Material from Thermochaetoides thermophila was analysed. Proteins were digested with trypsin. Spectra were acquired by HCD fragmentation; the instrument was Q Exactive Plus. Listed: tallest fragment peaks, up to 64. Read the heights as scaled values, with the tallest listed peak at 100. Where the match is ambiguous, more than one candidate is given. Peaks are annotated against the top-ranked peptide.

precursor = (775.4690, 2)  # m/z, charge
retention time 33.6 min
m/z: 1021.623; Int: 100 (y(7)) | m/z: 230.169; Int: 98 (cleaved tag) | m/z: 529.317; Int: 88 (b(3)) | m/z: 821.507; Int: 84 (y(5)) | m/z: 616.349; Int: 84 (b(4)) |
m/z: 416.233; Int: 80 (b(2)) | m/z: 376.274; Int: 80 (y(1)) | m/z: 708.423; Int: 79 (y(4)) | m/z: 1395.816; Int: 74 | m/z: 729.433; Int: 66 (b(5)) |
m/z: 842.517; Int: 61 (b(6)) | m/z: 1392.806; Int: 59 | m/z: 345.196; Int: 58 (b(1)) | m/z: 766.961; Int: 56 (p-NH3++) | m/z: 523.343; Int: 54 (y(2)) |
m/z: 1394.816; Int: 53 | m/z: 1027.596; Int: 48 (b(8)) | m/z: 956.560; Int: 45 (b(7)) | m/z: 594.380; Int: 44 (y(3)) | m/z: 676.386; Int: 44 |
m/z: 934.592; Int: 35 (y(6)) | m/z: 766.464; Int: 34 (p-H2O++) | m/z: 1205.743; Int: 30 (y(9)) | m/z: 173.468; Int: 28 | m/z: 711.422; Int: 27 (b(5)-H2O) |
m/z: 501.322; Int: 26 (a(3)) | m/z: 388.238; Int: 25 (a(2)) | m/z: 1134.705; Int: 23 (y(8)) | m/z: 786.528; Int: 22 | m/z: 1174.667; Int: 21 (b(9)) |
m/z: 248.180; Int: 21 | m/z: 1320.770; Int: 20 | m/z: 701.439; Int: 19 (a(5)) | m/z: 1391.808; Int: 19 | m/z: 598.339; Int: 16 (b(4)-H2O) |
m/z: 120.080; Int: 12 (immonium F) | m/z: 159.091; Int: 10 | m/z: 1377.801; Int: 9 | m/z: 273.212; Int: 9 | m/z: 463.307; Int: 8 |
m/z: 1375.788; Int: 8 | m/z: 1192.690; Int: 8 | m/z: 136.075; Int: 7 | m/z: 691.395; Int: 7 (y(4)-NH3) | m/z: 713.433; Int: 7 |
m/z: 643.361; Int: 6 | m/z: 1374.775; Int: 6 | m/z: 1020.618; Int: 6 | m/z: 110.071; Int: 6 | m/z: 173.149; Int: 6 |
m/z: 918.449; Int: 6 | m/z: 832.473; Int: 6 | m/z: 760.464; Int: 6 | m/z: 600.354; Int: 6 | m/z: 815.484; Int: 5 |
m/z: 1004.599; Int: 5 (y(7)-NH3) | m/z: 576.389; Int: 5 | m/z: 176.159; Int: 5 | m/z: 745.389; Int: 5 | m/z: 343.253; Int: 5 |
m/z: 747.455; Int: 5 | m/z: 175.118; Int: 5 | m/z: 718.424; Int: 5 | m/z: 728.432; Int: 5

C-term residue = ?
Lysine, K.

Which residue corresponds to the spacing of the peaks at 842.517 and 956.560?
The difference is 114.043, which corresponds to asparagine (N), residue mass 114.043.

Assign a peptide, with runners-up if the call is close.
[+229.1629]-DAISILNAFK[+229.1629]
Probability: 0.99

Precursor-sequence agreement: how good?
Computed m/z 775.4713, giving -3.0 ppm error.